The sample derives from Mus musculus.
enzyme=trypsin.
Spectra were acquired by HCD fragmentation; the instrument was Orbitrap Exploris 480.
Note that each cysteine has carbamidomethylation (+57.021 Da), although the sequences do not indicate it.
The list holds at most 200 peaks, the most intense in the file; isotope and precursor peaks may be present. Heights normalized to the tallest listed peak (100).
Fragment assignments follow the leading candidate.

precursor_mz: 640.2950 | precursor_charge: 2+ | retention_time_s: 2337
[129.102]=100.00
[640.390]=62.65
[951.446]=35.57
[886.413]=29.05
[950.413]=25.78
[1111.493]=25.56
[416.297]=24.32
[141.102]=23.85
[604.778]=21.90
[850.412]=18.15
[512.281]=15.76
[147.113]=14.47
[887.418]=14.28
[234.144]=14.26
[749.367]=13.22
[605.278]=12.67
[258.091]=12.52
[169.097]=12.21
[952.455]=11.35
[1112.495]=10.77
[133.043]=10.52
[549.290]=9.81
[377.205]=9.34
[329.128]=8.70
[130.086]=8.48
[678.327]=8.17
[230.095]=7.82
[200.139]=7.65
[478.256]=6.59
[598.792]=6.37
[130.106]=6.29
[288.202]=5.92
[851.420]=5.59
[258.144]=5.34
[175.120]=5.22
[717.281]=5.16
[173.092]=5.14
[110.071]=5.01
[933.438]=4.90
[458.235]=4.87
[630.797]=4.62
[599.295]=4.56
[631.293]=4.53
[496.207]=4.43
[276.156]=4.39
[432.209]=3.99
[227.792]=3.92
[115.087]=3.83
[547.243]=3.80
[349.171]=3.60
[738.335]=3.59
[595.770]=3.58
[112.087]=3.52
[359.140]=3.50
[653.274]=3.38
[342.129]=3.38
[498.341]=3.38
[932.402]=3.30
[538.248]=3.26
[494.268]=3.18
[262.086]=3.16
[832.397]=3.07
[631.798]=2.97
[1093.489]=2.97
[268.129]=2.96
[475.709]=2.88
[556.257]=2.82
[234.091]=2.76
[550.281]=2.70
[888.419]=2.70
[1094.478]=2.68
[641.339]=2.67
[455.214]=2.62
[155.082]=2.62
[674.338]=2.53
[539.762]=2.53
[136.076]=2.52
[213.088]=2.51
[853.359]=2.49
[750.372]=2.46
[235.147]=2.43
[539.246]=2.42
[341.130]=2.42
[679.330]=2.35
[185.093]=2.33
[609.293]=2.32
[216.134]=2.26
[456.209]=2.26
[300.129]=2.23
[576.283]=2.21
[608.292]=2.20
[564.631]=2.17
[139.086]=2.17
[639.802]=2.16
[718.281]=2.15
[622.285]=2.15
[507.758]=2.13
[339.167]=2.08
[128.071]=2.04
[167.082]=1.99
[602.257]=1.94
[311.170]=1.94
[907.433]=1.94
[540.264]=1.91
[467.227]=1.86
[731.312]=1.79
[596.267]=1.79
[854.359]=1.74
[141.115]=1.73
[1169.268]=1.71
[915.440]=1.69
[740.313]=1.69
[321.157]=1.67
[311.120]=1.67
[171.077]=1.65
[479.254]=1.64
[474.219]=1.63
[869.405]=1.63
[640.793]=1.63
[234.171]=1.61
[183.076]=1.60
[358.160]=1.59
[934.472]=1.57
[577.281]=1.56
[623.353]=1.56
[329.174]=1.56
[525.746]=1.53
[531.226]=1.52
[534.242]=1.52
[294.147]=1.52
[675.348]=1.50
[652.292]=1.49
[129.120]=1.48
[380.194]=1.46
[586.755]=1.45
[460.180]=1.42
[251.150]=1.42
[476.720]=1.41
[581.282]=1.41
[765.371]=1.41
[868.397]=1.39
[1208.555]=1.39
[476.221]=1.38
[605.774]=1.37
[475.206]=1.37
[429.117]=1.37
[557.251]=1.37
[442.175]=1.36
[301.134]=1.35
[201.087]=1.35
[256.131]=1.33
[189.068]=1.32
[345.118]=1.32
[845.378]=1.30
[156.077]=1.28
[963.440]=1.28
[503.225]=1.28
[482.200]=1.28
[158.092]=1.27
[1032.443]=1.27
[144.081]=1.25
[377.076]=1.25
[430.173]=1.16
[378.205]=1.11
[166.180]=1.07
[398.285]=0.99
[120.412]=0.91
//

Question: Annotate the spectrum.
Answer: 147.11 -> y1 +K; 276.16 -> y2 +E; 377.21 -> y3 +T; 478.26 -> y4 +T; 549.29 -> y5 +A; 678.33 -> y6 +E; 749.37 -> y7 +A; 850.41 -> y8 +T; 951.45 -> y9 +T; 1111.49 -> y10 +C; 556.26 -> y10++; 1208.56 -> y11 +P; 604.78 -> y11++; 169.10 -> b2 +AP; 329.13 -> b3 +C; 430.17 -> b4 +T; 531.23 -> b5 +T; 602.26 -> b6 +A; 731.31 -> b7 +E; 129.10 -> y1-H2O; 130.09 -> y1-NH3; 258.14 -> y2-H2O; 832.40 -> y8-H2O; 933.44 -> y9-H2O; 467.23 -> y9-H2O++; 1093.49 -> y10-H2O; 1094.48 -> y10-NH3; 547.24 -> y10-H2O++; 595.77 -> y11-H2O++; 311.12 -> b3-H2O; 141.10 -> a2; 503.23 -> a5; 341.13 -> int(PCT-H2O); 359.14 -> int(PCT); 133.04 -> Imm-C(cam); 130.11 -> y1-H2O isotope; 378.21 -> y3 isotope; 596.27 -> y11-H2O++ isotope; 605.28 -> y11++ isotope; 679.33 -> y6 isotope; 750.37 -> y7 isotope; 851.42 -> y8 isotope; 952.46 -> y9 isotope; 1112.50 -> y10 isotope

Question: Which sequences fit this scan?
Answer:
1. APCTTAEATTEK [very high, 99%]

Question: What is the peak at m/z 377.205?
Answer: The signal at m/z 377.205 is annotated y3: the last 3 residues (TEK), charge 1+.

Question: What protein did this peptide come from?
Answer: Terminal uridylyltransferase 4 (Tut4, B2RX14), residues 141 to 152.

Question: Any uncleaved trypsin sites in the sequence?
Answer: Missed sites: 0.